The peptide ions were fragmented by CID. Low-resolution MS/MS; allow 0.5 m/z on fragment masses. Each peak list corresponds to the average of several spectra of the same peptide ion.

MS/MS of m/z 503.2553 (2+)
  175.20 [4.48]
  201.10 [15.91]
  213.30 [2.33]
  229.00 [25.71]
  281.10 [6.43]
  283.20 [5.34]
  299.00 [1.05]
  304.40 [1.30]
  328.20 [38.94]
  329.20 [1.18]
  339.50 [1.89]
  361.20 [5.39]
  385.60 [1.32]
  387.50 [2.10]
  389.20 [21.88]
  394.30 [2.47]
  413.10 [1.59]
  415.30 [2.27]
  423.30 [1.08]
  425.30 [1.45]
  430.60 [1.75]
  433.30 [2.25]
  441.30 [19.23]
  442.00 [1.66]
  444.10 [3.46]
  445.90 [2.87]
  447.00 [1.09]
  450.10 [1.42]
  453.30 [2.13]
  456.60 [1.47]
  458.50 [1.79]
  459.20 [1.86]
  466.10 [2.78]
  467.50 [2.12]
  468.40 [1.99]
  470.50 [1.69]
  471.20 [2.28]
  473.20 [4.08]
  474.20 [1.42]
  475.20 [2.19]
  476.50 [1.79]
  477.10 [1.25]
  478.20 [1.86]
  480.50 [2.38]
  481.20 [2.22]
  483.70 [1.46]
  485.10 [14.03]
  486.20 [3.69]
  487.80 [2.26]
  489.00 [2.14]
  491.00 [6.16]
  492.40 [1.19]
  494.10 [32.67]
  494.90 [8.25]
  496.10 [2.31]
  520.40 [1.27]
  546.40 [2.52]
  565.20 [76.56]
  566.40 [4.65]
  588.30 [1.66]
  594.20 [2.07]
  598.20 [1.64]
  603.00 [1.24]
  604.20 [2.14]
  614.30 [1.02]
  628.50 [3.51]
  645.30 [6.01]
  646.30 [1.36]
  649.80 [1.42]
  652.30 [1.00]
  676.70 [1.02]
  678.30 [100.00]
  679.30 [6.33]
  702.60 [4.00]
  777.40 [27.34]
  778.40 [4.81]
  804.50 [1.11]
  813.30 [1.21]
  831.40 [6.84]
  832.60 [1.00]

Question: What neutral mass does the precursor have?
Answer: 1004.496 Da; that is (m/z − 1.00728) times 2.

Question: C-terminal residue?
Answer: R (arginine).

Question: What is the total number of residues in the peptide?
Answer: 9 residues.

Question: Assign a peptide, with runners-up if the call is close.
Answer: DLVIGM[+15.9949]GER
Chance of being right: 0.99

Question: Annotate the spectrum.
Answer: 175.20 [y1], 361.20 [y3], 565.20 [y5], 283.20 [y5²⁺], 678.30 [y6], 777.40 [y7], 389.20 [y7²⁺], 229.00 [b2], 328.20 [b3], 441.30 [b4], 645.30 [b6], 831.40 [b8], 201.10 [a2], 494.10 [parent-H2O²⁺], 646.30 [b6 iso1], 679.30 [y6 iso1], 778.40 [y7 iso1], 832.60 [b8 iso1]